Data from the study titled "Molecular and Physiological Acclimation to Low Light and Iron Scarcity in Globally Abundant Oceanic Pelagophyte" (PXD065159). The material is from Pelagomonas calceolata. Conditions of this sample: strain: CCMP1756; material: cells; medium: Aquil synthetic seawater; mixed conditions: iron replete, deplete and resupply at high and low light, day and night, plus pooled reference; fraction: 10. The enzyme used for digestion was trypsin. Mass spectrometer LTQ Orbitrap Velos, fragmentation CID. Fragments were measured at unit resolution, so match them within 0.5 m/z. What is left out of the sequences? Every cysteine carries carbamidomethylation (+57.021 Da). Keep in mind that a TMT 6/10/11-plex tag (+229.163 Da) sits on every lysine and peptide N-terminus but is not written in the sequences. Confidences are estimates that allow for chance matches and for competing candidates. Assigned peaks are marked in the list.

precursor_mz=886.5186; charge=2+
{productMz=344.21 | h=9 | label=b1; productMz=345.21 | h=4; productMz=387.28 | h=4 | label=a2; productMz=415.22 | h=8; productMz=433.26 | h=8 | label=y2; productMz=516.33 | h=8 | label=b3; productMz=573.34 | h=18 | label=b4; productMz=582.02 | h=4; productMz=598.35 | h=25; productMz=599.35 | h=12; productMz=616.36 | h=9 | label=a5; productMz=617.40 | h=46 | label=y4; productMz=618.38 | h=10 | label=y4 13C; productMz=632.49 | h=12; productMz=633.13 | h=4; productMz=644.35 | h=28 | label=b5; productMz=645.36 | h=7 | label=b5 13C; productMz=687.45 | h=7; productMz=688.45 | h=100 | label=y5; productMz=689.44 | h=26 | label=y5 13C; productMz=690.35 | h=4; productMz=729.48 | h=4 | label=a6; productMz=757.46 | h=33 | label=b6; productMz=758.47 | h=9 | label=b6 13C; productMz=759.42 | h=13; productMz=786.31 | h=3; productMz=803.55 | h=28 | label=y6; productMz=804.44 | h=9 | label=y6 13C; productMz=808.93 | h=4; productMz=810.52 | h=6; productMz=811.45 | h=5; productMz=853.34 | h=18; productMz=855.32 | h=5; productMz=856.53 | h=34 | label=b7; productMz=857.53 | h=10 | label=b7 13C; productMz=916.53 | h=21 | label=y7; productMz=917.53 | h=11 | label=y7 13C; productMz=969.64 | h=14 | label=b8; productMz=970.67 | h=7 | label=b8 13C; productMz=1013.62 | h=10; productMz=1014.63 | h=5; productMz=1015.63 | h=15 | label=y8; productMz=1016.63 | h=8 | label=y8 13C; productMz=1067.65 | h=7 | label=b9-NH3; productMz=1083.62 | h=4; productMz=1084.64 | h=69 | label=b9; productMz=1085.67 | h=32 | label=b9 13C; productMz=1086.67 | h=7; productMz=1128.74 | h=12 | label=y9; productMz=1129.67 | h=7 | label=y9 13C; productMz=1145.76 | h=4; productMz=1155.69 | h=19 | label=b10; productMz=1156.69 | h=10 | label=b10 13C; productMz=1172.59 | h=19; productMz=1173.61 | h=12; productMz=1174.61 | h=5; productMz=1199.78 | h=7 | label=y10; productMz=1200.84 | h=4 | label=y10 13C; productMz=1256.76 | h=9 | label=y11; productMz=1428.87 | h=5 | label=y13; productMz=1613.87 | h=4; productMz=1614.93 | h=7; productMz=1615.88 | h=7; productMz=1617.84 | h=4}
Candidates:
* NATGALVLDAPSGK (confidence 99%)
Mods: only the fixed ones; Chemical formula: C72[13C]8H136N18[15N]2O24; Precursor mass error: -1.1 ppm; Matched intensity: 75%; Bond coverage: 10 of 13; Protein match: HMG box domain-containing protein (PECAL_5P25930, A0A8J2SVE9); Residues: 354-367; Organism: Pelagomonas calceolata; Precursor neutral mass: 1771.023 Da; Order not fixed by the main ion series: A2-T3, P11-S12, G13-K14